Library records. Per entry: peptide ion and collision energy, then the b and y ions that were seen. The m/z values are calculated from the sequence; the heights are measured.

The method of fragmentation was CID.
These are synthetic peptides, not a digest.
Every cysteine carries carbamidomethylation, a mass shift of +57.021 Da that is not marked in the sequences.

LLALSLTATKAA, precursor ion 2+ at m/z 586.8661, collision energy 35
(227.175 70) (b2+) / (289.187 50) (y3+) / (298.213 80) (b3+) / (390.235 70) (y4+) / (411.297 80) (b4+)
(438.263 10) (y9++) / (461.272 90) (y5+) / (473.782 50) (y10++) / (498.329 150) (b5+) / (506.824 619) (b10++)
(530.324 90) (y11++) / (542.342 999) (b11++) / (562.320 190) (y6+) / (611.413 160) (b6+) / (675.404 80) (y7+)
(712.460 90) (b7+) / (762.436 160) (y8+) / (783.497 70) (b8+) / (875.520 50) (y9+) / (884.545 130) (b9+)
(946.557 140) (y10+) / (1012.640 430) (b10+) / (1059.641 20) (y11+) / (1083.677 40) (b11+)

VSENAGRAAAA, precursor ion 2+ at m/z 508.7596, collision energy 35
(161.092 50) (y2+) / (187.108 30) (b2+) / (303.166 20) (y4+) / (357.680 10) (b7++) / (393.199 50) (b8++)
(415.709 90) (y9++) / (428.717 280) (b9++) / (430.193 40) (b4+) / (459.267 80) (y5+) / (464.236 999) (b10++)
(501.230 70) (b5+) / (516.289 100) (y6+) / (558.252 20) (b6+) / (587.326 40) (y7+) / (701.369 70) (y8+)
(714.353 50) (b7+) / (785.390 50) (b8+) / (830.411 50) (y9+) / (856.427 250) (b9+) / (927.464 20) (b10+)

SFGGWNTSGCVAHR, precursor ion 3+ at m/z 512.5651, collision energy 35
(235.108 60) (b2+) / (501.233 30) (y9++) / (594.272 30) (y10++) / (622.783 50) (y11++) / (651.294 999) (y12++)

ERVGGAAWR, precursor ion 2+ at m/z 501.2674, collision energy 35
(175.119 70) (y1+) / (286.151 40) (b2+) / (358.696 10) (y7++) / (361.198 30) (y2+) / (414.212 10) (b8++)
(432.235 30) (y3+) / (436.746 999) (y8++) / (560.294 40) (y5+) / (570.299 20) (b6+) / (617.315 170) (y6+)
(641.337 120) (b7+) / (716.384 230) (y7+) / (827.416 110) (b8+)

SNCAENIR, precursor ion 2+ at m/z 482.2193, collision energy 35
(175.119 270) (y1+) / (202.082 270) (b2+) / (266.148 54) (y4++) / (288.203 189) (y2+) / (301.666 81) (y5++)
(362.113 351) (b3+) / (381.682 837) (y6++) / (402.246 405) (y3+) / (433.150 243) (b4+) / (438.703 135) (y7++)
(531.289 540) (y4+) / (562.193 108) (b5+) / (602.326 864) (y5+) / (676.236 54) (b6+) / (762.356 999) (y6+)
(789.320 162) (b7+)

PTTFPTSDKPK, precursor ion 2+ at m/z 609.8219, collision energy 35
(199.108 40) (b2+) / (244.166 60) (y2+) / (300.155 50) (b3+) / (372.261 170) (y3+) / (386.714 60) (y7++)
(447.224 130) (b4+) / (460.248 30) (y8++) / (487.287 20) (y4+) / (488.243 10) (b9++) / (510.772 90) (y9++)
(536.769 50) (b10++) / (544.277 40) (b5+) / (561.295 110) (y10++) / (574.320 40) (y5+) / (645.324 10) (b6+)
(675.367 50) (y6+) / (772.420 999) (y7+) / (847.383 180) (b8+) / (919.488 200) (y8+) / (975.478 90) (b9+)
(1020.536 270) (y9+) / (1072.531 20) (b10+) / (1121.584 40) (y10+)

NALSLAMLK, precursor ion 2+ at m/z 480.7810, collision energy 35
(147.113 20) (y1+) / (186.087 260) (b2+) / (260.197 50) (y2+) / (299.171 410) (b3+) / (386.203 80) (b4+)
(388.241 30) (y7++) / (391.237 90) (y3+) / (423.760 40) (y8++) / (462.274 130) (y4+) / (499.287 20) (b5+)
(570.325 50) (b6+) / (575.359 160) (y5+) / (662.391 999) (y6+) / (701.365 20) (b7+) / (775.475 969) (y7+)
(814.449 40) (b8+) / (846.512 20) (y8+)

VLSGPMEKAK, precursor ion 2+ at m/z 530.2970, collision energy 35
(213.160 160) (b2+) / (218.150 20) (y2+) / (300.192 40) (b3+) / (346.245 50) (y3+) / (352.194 50) (y6++)
(357.213 20) (b4+) / (380.705 30) (y7++) / (424.221 919) (y8++) / (475.287 20) (y4+) / (480.763 330) (y9++)
(585.307 10) (b6+) / (606.328 10) (y5+) / (703.381 170) (y6+) / (714.349 40) (b7+) / (760.402 210) (y7+)
(842.444 20) (b8+) / (847.434 999) (y8+) / (913.481 70) (b9+) / (960.518 20) (y9+)

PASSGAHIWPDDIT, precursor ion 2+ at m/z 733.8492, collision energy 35
(348.177 10) (y3+) / (471.220 20) (b6+) / (498.743 10) (y8++) / (502.751 20) (b10++) / (560.256 460) (y5+)
(606.288 20) (y11++) / (608.279 140) (b7+) / (617.778 999) (b12++) / (649.804 20) (y12++) / (674.320 619) (b13++)
(685.323 40) (y13++) / (721.363 240) (b8+) / (746.336 250) (y6+) / (859.420 30) (y7+) / (907.442 769) (b9+)
(996.479 30) (y8+) / (1004.495 20) (b10+) / (1067.516 20) (y9+) / (1119.522 50) (b11+) / (1124.537 10) (y10+)
(1211.569 10) (y11+) / (1234.549 110) (b12+) / (1298.601 30) (y12+) / (1347.633 10) (b13+)

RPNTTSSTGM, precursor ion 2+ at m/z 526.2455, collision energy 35
(150.058 53) (y1+) / (207.080 403) (y2+) / (254.161 158) (b2+) / (308.127 228) (y3+) / (368.204 35) (b3+)
(395.159 140) (y4+) / (423.209 105) (b8++) / (451.720 386) (b9++) / (469.252 140) (b4+) / (482.192 263) (y5+)
(570.299 298) (b5+) / (583.239 70) (y6+) / (657.331 333) (b6+) / (684.287 35) (y7+) / (744.363 491) (b7+)
(798.330 123) (y8+) / (845.411 999) (b8+) / (902.433 719) (b9+)

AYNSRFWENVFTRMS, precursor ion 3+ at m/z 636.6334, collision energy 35
(235.108 51) (b2+) / (237.090 41) (y2+) / (321.157 62) (y5++) / (349.151 21) (b3+) / (370.180 31) (b6++)
(393.191 124) (y3+) / (427.713 62) (y7++) / (436.183 21) (b4+) / (463.219 82) (b7++) / (492.234 72) (y8++)
(494.239 515) (y4+) / (527.741 227) (b8++) / (584.762 999) (b9++) / (592.284 185) (b5+) / (641.308 937) (y5+)
(658.808 41) (y10++) / (707.831 360) (b11++) / (736.859 41) (y11++) / (739.352 93) (b6+) / (740.376 185) (y6+)
(758.354 165) (b12++) / (780.375 103) (y12++) / (836.405 844) (b13++) / (837.396 773) (y13++) / (854.419 165) (y7+)
(901.925 752) (b14++) / (918.928 10) (y14++) / (925.432 124) (b7+) / (983.461 72) (y8+) / (1054.474 144) (b8+)
(1168.517 93) (b9+) / (1169.541 62) (y9+) / (1267.585 41) (b10+)

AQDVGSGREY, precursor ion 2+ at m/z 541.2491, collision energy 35
(182.081 40) (y1+) / (200.103 210) (b2+) / (315.130 350) (b3+) / (386.191 240) (b8++) / (414.198 350) (b4+)
(441.701 70) (y8++) / (450.712 190) (b9++) / (467.225 20) (y3+) / (471.220 80) (b5+) / (505.731 60) (y9++)
(524.246 220) (y4+) / (558.252 60) (b6+) / (611.278 160) (y5+) / (668.300 999) (y6+) / (767.368 260) (y7+)
(771.374 70) (b8+) / (882.395 639) (y8+) / (900.417 70) (b9+)

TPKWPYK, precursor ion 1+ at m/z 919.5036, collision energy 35
(310.176 20) (y2+) / (327.203 80) (b3+) / (407.229 320) (y3+) / (513.282 999) (b4+) / (593.308 899) (y4+)
(610.335 40) (b5+) / (721.403 689) (y5+) / (773.398 170) (b6+) / (818.456 60) (y6+)